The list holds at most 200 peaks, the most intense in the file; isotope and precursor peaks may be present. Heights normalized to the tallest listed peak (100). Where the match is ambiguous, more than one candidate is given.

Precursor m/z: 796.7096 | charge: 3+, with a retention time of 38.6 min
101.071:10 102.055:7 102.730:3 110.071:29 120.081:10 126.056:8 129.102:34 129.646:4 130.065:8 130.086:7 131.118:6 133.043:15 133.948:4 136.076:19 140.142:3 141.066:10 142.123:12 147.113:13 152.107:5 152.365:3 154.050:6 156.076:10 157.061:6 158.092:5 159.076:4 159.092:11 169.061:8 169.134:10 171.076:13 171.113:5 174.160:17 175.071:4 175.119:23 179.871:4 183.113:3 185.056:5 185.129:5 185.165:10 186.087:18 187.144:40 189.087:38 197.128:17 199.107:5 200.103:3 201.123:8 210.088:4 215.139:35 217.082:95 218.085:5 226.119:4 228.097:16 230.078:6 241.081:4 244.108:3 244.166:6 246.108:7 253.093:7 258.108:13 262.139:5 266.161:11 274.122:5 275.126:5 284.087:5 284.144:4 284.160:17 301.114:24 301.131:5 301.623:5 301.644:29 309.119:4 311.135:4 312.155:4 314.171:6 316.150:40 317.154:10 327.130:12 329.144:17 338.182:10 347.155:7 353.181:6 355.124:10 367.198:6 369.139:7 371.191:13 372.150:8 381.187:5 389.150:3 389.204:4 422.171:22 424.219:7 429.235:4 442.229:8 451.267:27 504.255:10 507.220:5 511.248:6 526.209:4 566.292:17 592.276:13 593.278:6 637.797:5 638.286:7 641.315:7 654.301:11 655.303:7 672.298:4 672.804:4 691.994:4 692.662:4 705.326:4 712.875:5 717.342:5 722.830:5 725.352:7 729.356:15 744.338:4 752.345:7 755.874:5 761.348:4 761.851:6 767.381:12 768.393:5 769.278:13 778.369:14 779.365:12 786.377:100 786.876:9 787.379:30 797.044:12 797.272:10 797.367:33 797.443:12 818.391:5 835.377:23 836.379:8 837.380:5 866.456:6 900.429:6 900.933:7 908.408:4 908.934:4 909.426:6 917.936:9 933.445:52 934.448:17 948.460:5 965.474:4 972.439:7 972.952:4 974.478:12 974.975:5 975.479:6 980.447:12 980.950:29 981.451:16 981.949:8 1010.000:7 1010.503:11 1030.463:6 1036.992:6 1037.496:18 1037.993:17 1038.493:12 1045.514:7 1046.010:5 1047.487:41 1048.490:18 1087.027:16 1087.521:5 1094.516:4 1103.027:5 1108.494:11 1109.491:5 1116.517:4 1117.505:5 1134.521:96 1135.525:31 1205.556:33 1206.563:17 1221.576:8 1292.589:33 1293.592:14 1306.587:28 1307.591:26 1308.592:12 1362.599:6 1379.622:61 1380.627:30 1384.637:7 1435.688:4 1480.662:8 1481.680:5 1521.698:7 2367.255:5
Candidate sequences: {"SEVLC[+57.0215]LDHKPTC[+57.0215]LGWGIC[+57.0215]DK": "99%"}
Monoisotopic mass: 2387.1072 Da; Precursor error: -0.1 ppm; Bonds covered: 13 of 19; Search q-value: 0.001; Neutral mass: 2387.107 Da
Explained peaks:
102.055	immonium E
110.071	immonium H
129.102	y1-H2O
130.086	y1-NH3
133.043	immonium C(cam)
147.113	y1
159.092	immonium W
189.087	a2
217.082	b2
218.085	b2 isotope
262.139	y2
301.131	GWG internal
316.150	b3
317.154	b3 isotope
381.187	DHK internal
389.150	C[+57.0215]LD internal
422.171	y3
429.235	b4
526.209	C[+57.0215]LDH internal
592.276	y5
593.278	y5 isotope
786.377	y13^2+
786.876	y13^2+ isotope
835.377	y7
836.379	y7 isotope
837.380	y7 2nd isotope
900.429	y15^2+
900.933	y15^2+ isotope
948.460	y8
980.447	y16^2+
1036.992	y17^2+
1108.494	y9
1109.491	y9 isotope
1306.587	y11
1307.591	y11 isotope
1308.592	y11 2nd isotope

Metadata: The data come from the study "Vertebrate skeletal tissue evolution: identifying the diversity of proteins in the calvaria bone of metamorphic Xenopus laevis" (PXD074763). Sampled organism(s): Xenopus laevis. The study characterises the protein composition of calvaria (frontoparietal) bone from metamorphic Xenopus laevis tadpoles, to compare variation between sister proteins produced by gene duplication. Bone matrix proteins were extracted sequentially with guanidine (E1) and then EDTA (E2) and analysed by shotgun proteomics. Sample details: material: calvaria bone (frontoparietal); time: stage NF60 (metamorphic tadpole). The protease used was trypsin. Note that the data were acquired on Q Exactive HF-X with HCD fragmentation.